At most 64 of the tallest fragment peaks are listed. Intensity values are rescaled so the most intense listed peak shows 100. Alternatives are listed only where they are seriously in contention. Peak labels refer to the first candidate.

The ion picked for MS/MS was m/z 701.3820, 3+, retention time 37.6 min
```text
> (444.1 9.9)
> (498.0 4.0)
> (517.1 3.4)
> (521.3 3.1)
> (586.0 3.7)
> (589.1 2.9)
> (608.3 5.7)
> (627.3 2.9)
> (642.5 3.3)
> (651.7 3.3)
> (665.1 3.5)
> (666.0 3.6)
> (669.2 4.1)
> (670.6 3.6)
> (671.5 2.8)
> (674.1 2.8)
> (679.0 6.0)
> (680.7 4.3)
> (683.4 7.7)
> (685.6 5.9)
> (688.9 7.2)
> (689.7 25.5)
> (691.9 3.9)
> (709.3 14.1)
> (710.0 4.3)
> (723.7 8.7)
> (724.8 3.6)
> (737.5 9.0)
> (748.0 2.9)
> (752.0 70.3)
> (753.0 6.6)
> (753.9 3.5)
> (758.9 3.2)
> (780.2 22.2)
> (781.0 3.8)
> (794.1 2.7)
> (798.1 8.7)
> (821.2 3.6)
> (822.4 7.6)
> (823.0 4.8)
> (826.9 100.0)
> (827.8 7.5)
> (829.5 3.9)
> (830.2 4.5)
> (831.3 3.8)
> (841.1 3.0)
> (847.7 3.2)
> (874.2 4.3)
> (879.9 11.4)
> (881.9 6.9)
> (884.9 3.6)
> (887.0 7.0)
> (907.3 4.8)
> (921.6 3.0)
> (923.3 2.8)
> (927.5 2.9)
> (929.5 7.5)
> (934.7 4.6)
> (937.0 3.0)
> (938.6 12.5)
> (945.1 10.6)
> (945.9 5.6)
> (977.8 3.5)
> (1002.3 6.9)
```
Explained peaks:
689.7 y13^2
938.6 y18^2
444.1 y4 or y8^2
Assignment: IIIGDLVYSSGPNNSQPSIK (90%)
Mods: none
Precursor mass error: +8.9 ppm
Matched intensity: 9%
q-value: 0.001
Neutral mass: 2101.124 Da

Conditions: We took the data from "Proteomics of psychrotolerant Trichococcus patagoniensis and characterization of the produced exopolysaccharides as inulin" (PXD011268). Biological source: Trichococcus patagoniensis. Sample details: strain: DSM 18806T; material: cells; treatment: growth at 0 °C; extract: French press lysate, in-gel tryptic digest; fraction: gel slice b. Enzyme: trypsin. The fragmentation method was CID, and the measurements were made on LTQ Orbitrap. The fragment scans are low resolution (about ±0.5 m/z).